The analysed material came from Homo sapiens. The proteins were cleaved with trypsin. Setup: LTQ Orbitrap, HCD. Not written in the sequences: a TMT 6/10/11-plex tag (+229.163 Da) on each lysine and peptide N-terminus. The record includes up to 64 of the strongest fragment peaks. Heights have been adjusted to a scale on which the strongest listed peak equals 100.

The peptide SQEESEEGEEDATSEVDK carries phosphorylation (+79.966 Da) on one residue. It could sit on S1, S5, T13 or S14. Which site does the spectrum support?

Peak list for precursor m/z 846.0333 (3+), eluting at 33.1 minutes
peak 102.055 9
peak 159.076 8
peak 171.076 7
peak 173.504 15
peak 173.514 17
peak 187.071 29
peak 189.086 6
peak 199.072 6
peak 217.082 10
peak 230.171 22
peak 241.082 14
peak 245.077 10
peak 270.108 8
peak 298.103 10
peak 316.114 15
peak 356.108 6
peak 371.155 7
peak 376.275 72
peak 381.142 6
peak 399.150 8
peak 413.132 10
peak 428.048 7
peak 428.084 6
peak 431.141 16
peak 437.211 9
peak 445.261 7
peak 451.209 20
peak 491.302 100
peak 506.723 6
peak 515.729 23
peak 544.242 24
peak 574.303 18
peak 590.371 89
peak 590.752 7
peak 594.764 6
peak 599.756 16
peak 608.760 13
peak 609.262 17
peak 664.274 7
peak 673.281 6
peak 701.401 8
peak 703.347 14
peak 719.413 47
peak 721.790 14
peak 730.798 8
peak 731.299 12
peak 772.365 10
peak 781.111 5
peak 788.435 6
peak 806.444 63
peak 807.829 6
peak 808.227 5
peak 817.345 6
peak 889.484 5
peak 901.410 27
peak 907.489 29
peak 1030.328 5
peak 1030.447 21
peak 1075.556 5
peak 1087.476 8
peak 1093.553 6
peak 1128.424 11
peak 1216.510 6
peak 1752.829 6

S5 is the modified position, so the peptide reads SQEES[Phospho]EEGEEDATSEVDK. The observation of b2 at 445.261, b3 at 574.303 and b4 at 703.347 is consistent with S5 and inconsistent with S1. Putting the modification on S5 matches y6 at 907.489, y8 at 1093.553 and b7 at 1128.424; putting it on T13 does not. y5 at 806.444, y6 at 907.489 and b7 at 1128.424 will fit S5 but will not fit S14.

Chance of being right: 0.99
Peak annotations:
102.055: immonium E
159.076: EG-CO internal
171.076: TS-H2O internal
187.071: EG internal
189.086: TS internal
199.072: SE-H2O internal
217.082: SE internal
230.171: tag ion
245.077: ED internal
298.103: EEG-H2O internal
316.114: EEG internal
376.275: y1
431.141: GEED internal
445.261: b2
491.302: y2
574.303: b3
590.371: y3
701.401: y4-H2O
703.347: b4
719.413: y4
772.365: b5-H3PO4
788.435: y5-H2O
806.444: y5
889.484: y6-H2O
901.410: b6-H3PO4
907.489: y6
1030.447: b7-H3PO4
1075.556: y8-H2O
1087.476: b8-H3PO4
1093.553: y8
1128.424: b7
1216.510: b9-H3PO4